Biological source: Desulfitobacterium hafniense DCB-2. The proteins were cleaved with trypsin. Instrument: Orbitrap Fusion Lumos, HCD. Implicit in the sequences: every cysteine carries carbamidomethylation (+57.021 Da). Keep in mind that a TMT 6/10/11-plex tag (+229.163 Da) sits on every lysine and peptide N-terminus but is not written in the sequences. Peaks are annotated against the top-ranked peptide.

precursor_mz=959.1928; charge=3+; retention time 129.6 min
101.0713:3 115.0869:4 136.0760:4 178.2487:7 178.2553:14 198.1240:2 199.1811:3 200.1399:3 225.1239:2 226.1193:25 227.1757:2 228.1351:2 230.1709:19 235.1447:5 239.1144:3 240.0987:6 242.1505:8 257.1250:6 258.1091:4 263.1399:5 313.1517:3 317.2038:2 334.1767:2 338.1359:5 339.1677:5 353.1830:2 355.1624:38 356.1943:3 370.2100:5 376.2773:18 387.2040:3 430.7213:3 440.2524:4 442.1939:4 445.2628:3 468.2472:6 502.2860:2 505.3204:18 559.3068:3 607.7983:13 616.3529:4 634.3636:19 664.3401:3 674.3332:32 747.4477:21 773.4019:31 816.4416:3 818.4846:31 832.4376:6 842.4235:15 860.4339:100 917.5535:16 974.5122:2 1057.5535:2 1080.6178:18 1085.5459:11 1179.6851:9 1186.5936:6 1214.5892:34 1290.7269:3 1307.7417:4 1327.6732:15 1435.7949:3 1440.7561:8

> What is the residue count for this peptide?
Residue count: 22.

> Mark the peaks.
m/z 101.0713: imm Q
m/z 136.0760: imm Y
m/z 198.1240: internal PQ-CO
m/z 199.1811: internal IL-CO
m/z 200.1399: internal QV-CO
m/z 226.1193: internal PQ
m/z 227.1757: internal IL
m/z 228.1351: internal QV
m/z 230.1709: tag ion
m/z 235.1447: internal VY-CO
m/z 240.0987: internal QE-H2O
m/z 242.1505: internal LQ
m/z 257.1250: internal QQ
m/z 258.1091: internal QE
m/z 263.1399: internal VY
m/z 313.1517: internal SPQ
m/z 317.2038: b1
m/z 334.1767: internal YVA
m/z 355.1624: internal PQE
m/z 356.1943: internal QQV
m/z 370.2100: internal LQQ
m/z 376.2773: y1
m/z 442.1939: internal SPQE
m/z 445.2628: b2
m/z 468.2472: internal PQEI
m/z 502.2860: b3
m/z 505.3204: y2
m/z 559.3068: b4
m/z 616.3529: y3-H2O
m/z 634.3636: y3
m/z 674.3332: b5
m/z 747.4477: y4
m/z 773.4019: b6
m/z 818.4846: y5
m/z 832.4376: a7
m/z 842.4235: b7-H2O
m/z 860.4339: b7
m/z 917.5535: y6
m/z 1057.5535: a9
m/z 1080.6178: y7
m/z 1085.5459: b9
m/z 1179.6851: y8
m/z 1186.5936: a10
m/z 1214.5892: b10
m/z 1290.7269: y9-NH3
m/z 1307.7417: y9
m/z 1327.6732: b11
m/z 1435.7949: y10
m/z 1440.7561: b12

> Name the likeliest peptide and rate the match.
1. SQGGDVSPQEILQQVYVALEEK [99%]

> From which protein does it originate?
UPF0297 protein Dhaf_3564 (Dhaf_3564, B8FQC1), residues 12 to 33.